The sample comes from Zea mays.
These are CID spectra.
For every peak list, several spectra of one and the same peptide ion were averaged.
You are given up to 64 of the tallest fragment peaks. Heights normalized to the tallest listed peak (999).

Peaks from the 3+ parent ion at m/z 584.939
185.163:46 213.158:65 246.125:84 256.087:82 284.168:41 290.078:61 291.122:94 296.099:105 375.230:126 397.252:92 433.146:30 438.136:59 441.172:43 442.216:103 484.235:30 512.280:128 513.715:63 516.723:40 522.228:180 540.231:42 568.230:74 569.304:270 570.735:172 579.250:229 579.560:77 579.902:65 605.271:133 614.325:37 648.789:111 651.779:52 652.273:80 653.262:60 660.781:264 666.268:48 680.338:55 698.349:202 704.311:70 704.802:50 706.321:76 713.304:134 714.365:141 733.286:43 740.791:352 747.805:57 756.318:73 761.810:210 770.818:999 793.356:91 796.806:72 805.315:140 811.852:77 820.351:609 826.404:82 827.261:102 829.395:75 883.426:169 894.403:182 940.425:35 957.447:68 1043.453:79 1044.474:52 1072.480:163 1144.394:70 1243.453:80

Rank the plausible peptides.
IVDESHDQDTTDLHK
Chance of being right: 0.99
Next best: none close

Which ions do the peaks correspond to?
770.818 (y13(2+)), 820.351 (y14(2+)), 579.250 (precursor-NH3(3+)), 761.810 (y13-H2O(2+)), 570.735 (b10(2+)), 1072.480 (y9), 714.365 (y6), 713.304 (y12(2+)), 605.271 (y10(2+)), 512.280 (y4), 648.789 (y11(2+)), 397.252 (y3), 811.852 (y14-NH3(2+)), 829.395 (y7), 704.311 (y12-H2O(2+)), 957.447 (y8), 213.158 (b2), 704.802 (y12-NH3(2+)), 185.163 (a2), 284.168 (y2), 940.425 (y8-NH3), 433.146 (internal-DTTD)

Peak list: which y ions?
y2, y3, y4, y6, y7, y8, y9, y10, y11, y12, y13 and y14.

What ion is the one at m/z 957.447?
The ion at m/z 957.447 is y8, corresponding to the last 8 residues (QDTTDLHK), charge 1+.